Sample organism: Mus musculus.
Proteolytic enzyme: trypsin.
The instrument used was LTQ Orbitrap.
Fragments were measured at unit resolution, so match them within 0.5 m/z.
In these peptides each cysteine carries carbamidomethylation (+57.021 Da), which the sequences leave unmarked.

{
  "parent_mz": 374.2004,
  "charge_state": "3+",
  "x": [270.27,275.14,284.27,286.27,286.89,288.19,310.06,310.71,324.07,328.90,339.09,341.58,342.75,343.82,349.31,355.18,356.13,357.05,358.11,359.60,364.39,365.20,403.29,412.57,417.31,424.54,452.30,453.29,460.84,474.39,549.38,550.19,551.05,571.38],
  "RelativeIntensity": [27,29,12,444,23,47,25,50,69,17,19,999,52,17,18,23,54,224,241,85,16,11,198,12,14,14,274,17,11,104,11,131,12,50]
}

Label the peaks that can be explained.
288.19 y2 | 403.29 y3 | 571.38 y5 | 286.27 y5^2 | 550.19 b4 | 359.60 b6^2 | 452.30 b4-H3PO4 | 549.38 b5-H3PO4 | 275.14 b5-H3PO4^2 | 310.71 b6-H3PO4^2 | 341.58 precursor-H3PO4^3 | 453.29 b4-H3PO4 13C | 551.05 b4 13C

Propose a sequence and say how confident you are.
RLS(ph)LPADIR, 0.99

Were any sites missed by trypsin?
The peptide has 1, after R1.

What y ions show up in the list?
y2, y3 and y5.

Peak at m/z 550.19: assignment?
That peak, m/z 550.19, is b4: the first 4 residues (RLSL), charge 1+.